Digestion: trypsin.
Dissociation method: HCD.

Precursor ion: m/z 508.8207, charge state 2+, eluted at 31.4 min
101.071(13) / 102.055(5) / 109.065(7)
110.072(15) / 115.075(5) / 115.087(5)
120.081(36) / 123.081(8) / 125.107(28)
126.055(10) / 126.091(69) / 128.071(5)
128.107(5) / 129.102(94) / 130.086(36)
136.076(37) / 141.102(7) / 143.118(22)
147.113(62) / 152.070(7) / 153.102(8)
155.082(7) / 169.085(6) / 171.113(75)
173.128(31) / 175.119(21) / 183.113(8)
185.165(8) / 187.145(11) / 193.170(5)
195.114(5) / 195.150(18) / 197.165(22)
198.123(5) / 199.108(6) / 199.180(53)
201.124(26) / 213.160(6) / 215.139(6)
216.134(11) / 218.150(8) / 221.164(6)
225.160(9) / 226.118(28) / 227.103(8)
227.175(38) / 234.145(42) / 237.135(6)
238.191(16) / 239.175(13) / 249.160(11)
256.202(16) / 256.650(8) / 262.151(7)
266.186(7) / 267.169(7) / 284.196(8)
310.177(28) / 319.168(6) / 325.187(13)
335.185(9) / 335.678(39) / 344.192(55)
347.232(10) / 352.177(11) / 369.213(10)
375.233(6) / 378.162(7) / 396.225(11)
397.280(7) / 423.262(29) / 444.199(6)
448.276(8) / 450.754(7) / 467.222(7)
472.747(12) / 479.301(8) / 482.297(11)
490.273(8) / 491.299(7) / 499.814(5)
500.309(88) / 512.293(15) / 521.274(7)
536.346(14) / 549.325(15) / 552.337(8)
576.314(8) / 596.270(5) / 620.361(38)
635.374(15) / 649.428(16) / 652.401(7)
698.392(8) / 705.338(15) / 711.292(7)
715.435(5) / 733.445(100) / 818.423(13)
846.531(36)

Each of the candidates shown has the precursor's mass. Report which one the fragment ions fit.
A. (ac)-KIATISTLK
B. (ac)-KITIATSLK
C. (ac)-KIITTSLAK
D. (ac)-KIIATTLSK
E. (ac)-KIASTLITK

Answer: D
b and y ion matches: 6 for A, 7 for B, 8 for C, 11 for D and 5 for E.

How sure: 99%
Annotation:
ion	m/z
y7	733.445
y1-H2O	129.102
precursor-NH3 2+	500.309
b1	171.113
y1	147.113
y2	234.145
y6	620.361
y8	846.531
y1-NH3	130.086
a1	143.118
a2	256.202
y5	549.325
y2-H2O	216.134
y3	347.232
b5-NH3	552.337
y4	448.276
b2	284.196
b3	397.280
b2-NH3	267.169
b2-H2O	266.186
b6-H2O	652.401
y7-H2O	715.435
precursor-H2O 2+	499.814